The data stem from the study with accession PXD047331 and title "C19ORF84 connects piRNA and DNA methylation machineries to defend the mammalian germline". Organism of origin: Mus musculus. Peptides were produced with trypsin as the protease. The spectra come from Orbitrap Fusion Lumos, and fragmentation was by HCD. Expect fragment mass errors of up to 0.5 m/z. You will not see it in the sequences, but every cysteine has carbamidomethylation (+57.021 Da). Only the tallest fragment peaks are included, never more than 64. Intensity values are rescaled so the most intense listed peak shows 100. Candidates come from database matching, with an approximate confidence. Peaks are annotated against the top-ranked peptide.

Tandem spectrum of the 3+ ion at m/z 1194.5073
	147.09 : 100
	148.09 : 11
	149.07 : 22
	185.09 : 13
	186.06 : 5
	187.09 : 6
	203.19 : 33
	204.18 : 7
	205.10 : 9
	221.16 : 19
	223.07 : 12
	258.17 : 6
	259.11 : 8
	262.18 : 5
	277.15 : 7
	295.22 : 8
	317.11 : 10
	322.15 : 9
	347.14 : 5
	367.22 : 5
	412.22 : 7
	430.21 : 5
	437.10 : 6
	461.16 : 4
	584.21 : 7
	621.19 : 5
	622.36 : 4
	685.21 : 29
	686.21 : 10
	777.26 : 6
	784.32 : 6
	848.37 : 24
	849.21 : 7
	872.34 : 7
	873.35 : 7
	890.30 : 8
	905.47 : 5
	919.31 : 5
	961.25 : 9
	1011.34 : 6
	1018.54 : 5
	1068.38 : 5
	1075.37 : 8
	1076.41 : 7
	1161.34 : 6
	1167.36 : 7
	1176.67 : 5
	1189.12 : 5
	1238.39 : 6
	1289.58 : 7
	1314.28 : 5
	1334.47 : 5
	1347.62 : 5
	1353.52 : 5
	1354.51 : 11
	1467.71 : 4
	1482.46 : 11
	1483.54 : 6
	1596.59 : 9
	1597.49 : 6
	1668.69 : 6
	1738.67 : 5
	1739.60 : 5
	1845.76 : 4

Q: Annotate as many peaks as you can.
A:
322.15	y2
437.10	y3
584.21	y4
685.21	y5
848.37	y6
961.25	y7
1075.37	y8
1238.39	y9
1353.52	y10
1482.46	y11
1596.59	y12
1738.67	y14
317.11	b3
430.21	b4
890.30	b7
1334.47	b11
412.22	b4-H2O
873.35	b7-NH3
686.21	y5 isotope
849.21	y6 isotope
1483.54	y11 isotope
1597.49	y12 isotope
1739.60	y14 isotope

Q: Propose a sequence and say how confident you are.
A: TNTICWNPM[Oxidation]EAFNFTAANEDYNLYTFDM[Oxidation]R
Confidence: confident, 98%

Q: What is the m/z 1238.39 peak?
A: m/z 1238.39, ion y9, the last 9 residues (YNLYTFDMR), charge 1+.

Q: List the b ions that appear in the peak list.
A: b3, b4, b7 and b11.

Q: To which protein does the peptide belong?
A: DDB1- and CUL4-associated factor 13 (Dcaf13, Q6PAC3), residues 241 to 269.